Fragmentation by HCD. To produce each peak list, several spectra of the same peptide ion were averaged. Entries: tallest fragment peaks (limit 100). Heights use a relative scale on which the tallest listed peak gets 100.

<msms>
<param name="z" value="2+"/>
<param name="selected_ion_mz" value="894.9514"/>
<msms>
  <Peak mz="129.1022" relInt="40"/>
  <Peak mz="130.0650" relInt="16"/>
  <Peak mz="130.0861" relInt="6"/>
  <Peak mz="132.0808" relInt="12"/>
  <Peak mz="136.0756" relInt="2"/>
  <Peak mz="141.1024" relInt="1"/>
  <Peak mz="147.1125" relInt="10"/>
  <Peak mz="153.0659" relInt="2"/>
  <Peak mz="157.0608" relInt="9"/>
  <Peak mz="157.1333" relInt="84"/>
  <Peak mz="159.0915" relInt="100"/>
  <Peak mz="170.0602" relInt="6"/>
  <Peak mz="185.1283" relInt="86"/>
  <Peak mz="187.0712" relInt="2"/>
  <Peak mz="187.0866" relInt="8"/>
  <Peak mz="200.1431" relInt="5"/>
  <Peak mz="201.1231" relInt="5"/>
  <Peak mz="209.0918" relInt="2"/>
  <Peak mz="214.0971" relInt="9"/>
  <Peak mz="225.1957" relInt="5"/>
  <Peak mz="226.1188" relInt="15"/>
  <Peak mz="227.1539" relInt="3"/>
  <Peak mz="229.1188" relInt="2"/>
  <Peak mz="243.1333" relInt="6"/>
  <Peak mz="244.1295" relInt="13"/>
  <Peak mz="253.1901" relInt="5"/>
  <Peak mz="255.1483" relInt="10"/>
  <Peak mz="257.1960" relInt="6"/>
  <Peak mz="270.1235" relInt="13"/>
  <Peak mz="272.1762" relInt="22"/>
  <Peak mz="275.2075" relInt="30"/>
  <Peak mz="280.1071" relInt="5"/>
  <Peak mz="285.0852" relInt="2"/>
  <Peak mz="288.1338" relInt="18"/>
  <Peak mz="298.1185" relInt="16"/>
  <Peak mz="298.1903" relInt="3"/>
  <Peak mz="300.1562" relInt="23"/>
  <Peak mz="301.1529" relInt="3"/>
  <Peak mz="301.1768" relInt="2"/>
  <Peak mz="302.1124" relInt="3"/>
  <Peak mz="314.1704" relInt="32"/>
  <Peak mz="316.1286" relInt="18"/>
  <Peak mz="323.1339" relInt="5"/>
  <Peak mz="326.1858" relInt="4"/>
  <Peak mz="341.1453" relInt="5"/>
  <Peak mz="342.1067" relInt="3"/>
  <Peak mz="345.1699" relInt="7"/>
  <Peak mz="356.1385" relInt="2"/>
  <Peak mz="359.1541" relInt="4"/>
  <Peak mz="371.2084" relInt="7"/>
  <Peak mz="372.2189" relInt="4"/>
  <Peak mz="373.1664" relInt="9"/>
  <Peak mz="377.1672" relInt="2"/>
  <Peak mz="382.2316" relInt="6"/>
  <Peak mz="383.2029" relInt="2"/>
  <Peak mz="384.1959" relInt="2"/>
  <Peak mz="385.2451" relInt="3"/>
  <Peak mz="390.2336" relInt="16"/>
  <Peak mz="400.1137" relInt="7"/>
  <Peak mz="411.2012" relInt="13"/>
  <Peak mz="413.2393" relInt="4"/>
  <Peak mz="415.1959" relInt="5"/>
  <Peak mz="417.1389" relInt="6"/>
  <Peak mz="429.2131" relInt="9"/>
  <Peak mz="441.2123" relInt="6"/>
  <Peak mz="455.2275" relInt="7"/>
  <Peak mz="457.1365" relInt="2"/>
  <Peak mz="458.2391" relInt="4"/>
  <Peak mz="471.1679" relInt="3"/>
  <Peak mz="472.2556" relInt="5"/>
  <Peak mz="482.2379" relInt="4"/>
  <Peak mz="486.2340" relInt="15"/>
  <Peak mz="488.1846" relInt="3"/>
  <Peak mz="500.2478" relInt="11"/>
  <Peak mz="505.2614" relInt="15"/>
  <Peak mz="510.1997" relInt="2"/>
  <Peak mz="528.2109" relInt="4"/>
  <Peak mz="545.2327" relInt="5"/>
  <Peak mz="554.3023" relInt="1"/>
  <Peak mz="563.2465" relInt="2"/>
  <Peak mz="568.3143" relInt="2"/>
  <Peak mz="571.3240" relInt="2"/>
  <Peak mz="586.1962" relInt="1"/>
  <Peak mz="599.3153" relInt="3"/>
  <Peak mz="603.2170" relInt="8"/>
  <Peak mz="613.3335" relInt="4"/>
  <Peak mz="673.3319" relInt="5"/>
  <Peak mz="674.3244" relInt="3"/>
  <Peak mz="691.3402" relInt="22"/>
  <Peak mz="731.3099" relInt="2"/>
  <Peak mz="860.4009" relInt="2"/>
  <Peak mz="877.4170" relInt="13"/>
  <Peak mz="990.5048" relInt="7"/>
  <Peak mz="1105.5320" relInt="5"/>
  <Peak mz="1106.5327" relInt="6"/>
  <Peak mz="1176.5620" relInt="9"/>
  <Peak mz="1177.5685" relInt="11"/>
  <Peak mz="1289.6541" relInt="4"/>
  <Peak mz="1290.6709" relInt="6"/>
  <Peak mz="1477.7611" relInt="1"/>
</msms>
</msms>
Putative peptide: ALEWLADIWWDDKK
Probability: 99%
Also possible: none
Residues the ladder does not order: A1-L2
Peak labels: 129.1022 y1-H2O, 130.0861 y1-NH3, 147.1125 y1, 157.1333 a2, 159.0915 imm(W), 185.1283 b2, 187.0712 int. AD, 201.1231 int. DI-CO, 229.1188 int. DI, 243.1333 int. LE, 244.1295 int. DK, 257.1960 y2-H2O, 275.2075 y2, 288.1338 int. EW-CO, 298.1185 int. EW-H2O, 300.1562 int. LAD, 302.1124 int. WD, 314.1704 b3, 316.1286 int. EW, 345.1699 int. WW-CO, 359.1541 int. DDK, 371.2084 int. WLA, 372.2189 y3-H2O, 373.1664 int. WW, 390.2336 y3, 411.2012 int. LEW-H2O, 413.2393 int. LADI, 415.1959 int. DIW, 417.1389 int. WDD, 429.2131 int. LEW, 472.2556 a4, 482.2379 b4-H2O, 486.2340 int. WLAD, 488.1846 int. WWD, 500.2478 b4, 505.2614 y4, 545.2327 int. WDDK, 603.2170 int. WWDD, 613.3335 b5, 673.3319 y5-H2O, 674.3244 y5-H2O+i, 691.3402 y5, 860.4009 y6-NH3, 877.4170 y6, 990.5048 y7, 1105.5320 y8, 1106.5327 y8+i, 1176.5620 y9, 1177.5685 y9+i, 1289.6541 y10, 1290.6709 y10+i